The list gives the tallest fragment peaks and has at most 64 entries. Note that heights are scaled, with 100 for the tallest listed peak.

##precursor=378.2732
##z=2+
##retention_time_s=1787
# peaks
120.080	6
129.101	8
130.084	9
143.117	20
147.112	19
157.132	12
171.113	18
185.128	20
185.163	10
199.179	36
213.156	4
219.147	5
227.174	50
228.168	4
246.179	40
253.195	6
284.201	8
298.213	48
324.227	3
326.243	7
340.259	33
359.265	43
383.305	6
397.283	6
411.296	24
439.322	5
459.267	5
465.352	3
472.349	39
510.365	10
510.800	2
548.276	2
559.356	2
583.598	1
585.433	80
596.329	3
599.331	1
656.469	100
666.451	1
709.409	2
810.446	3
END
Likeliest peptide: VAIILVK
Confidence: 99%
PTMs: none; Theoretical neutral mass: 754.5317 Da; Matched intensity: 90%; Observed mass: 754.532 Da
Identified fragments: y1 147.112 | y2 246.179 | y3 359.265 | y4 472.349 | y5 585.433 | y6 656.469 | b2 171.113 | b3 284.201 | b4 397.283 | b5 510.365 | y1-H2O 129.101 | y1-NH3 130.084 | y4-NH3++ 228.168 | a2 143.117 | internal-AI-CO 157.132 | internal-AI 185.128 | internal-II-CO 199.179 | internal-II 227.174 | internal-AII 298.213 | internal-ILV 326.243 | internal-IIL 340.259 | internal-AIIL 411.296

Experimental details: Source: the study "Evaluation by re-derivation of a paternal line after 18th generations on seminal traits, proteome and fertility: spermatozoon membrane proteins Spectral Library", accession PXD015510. Sample source (organism): Oryctolagus cuniculus cuniculus. The sample: strain: paternal line R; material: spermatozoa. Digestion of the proteins employed trypsin. Acquired on TripleTOF 5600.